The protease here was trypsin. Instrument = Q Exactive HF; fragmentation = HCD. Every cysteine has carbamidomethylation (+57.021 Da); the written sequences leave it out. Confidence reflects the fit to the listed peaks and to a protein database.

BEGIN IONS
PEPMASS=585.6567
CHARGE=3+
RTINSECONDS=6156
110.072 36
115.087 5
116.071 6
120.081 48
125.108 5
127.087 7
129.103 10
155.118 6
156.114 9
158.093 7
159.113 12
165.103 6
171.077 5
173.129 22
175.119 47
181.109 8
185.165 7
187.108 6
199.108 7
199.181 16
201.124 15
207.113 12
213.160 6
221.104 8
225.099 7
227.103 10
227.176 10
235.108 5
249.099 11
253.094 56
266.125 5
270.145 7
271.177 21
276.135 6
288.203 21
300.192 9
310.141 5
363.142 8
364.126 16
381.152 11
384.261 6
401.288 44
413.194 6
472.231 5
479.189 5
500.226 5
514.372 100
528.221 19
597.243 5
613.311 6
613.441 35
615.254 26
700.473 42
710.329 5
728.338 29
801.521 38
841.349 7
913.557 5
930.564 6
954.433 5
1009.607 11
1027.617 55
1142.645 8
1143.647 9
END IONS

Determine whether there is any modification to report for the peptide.
The answer is no.

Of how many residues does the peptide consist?
Residue count: 15.

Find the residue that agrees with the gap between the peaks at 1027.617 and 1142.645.
The spacing of 115.028 matches aspartate (D), whose residue mass is 115.027.

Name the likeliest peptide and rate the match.
LSFQHDPETSVLILR
Estimated confidence: 0.99

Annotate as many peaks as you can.
110.072 [immonium H]; 120.081 [immonium F]; 158.093 [y1-NH3]; 159.113 [internal SV-CO]; 173.129 [a2]; 175.119 [y1]; 185.165 [internal VL-CO]; 187.108 [internal SV]; 199.108 [internal PE-CO]; 199.181 [internal LI-CO]; 201.124 [b2]; 207.113 [internal SF-CO]; 213.160 [internal VL]; 225.099 [internal HD-CO]; 227.103 [internal PE]; 227.176 [internal LI]; 235.108 [internal SF]; 253.094 [internal HD]; 266.125 [internal QH]; 271.177 [y2-NH3]; 276.135 [internal FQ]; 288.203 [y2]; 300.192 [internal SVL]; 381.152 [internal QHD]; 384.261 [y3-NH3]; 401.288 [y3]; 413.194 [b7^2]; 479.189 [internal HDPE]; 500.226 [internal SFQH]; 514.372 [y4]; 528.221 [internal FQHD]; 613.311 [b5]; 613.441 [y5]; 700.473 [y6]; 710.329 [b6-H2O]; 728.338 [b6]; 801.521 [y7]; 930.564 [y8]; 954.433 [b8]; 1009.607 [y9-H2O]; 1027.617 [y9]; 1142.645 [y10]; 1143.647 [y10 13C]

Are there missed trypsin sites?
Count: 0.

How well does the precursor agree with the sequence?
From the calculated m/z, 585.6527, an error of +6.8 ppm follows.

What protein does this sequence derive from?
Neutral alpha-glucosidase AB (Ganab, Q8BHN3), residues 915 to 929.